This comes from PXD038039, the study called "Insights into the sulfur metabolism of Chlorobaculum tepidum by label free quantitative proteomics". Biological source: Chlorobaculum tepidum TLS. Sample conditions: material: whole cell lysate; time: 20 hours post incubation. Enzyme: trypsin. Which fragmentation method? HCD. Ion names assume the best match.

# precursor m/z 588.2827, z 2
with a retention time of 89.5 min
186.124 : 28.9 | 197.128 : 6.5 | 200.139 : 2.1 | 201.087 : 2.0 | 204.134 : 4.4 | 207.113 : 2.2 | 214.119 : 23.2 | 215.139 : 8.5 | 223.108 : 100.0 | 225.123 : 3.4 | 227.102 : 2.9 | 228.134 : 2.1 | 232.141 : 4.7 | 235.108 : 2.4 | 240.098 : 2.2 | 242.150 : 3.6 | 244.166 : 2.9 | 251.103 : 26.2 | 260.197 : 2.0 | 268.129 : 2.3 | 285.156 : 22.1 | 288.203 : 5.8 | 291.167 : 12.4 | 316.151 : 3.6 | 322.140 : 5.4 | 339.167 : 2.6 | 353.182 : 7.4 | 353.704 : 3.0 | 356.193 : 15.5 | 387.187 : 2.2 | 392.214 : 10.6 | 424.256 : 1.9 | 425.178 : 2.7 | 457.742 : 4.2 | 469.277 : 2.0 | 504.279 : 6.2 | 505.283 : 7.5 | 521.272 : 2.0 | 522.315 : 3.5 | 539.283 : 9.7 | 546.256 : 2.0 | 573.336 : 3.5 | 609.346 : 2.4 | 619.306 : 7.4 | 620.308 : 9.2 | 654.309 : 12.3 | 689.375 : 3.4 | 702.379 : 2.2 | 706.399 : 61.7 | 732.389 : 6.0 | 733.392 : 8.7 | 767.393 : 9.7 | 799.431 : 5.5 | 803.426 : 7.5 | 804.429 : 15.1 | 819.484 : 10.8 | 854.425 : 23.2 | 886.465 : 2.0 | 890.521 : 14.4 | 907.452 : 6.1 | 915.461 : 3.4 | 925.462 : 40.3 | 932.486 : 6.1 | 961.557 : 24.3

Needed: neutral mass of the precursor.
1174.551 Da, i.e. (m/z − 1.00728) × 2.

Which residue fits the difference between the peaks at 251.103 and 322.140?
The interval measures 71.037 and matches alanine (A), residue mass 71.037.

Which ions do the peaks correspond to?
204.134,y2 +GK
291.167,y3 +S
392.214,y4 +T
539.283,y5 +F
654.309,y6 +D
767.393,y7 +L
854.425,y8 +S
925.462,y9 +A
251.103,b2 +SY
322.140,b3 +A
186.124,y2-H2O
521.272,y5-H2O
907.452,y9-H2O
223.108,a2
207.113,internal YA-CO
235.108,internal YA
316.151,internal SLD
387.187,internal ASLD

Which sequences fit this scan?
SYASLDFTSGK
Confidence: 99%
Further peaks fit a co-eluting peptide: ELQALDSEIR/2 at m/z 587.31, with y2 288.203, y4 504.279, y5 619.306, y6 732.389, y7 803.426